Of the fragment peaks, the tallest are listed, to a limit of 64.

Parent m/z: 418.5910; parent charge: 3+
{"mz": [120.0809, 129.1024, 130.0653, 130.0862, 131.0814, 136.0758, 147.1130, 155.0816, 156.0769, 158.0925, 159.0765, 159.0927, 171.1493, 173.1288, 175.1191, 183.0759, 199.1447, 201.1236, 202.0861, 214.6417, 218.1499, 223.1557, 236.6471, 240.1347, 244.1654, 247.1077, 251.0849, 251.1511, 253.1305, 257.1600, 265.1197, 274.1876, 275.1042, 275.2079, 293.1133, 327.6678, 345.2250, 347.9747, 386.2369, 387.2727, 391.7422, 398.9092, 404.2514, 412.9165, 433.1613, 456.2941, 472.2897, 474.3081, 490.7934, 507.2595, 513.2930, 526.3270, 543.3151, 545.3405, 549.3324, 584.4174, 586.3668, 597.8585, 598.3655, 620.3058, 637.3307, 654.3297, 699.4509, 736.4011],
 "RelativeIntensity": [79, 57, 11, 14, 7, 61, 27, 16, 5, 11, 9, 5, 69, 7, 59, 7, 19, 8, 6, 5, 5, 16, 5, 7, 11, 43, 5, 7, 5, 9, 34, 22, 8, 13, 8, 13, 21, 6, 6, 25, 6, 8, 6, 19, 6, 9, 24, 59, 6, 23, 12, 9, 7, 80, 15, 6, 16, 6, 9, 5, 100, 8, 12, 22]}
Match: RWLGIRPTVR
ID confidence: 0.99
Modified residues: none
Precursor error: -0.4 ppm
Share of listed intensity explained: 17%
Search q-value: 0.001
Marked peaks:
  158.0925 y1-NH3+
  159.0927 immonium W
  175.1191 y1+
  236.6471 y4++
  257.1600 y2-NH3+
  274.1876 y2+
  391.7422 b6++
  412.9165 p-NH3+++
  456.2941 y8++
  472.2897 y4+
  490.7934 b8++
  513.2930 b4+
  549.3324 y9++

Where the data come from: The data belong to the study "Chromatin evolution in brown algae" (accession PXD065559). Sample conditions: organism: Undaria pinnatifida; medium: Provasoli enriched seawater; extract: acid-extracted histones, in-gel trypsin digest; method: Orbitrap Astral, data-dependent acquisition. The peptides come from proteins digested with trypsin. Fragmentation = HCD.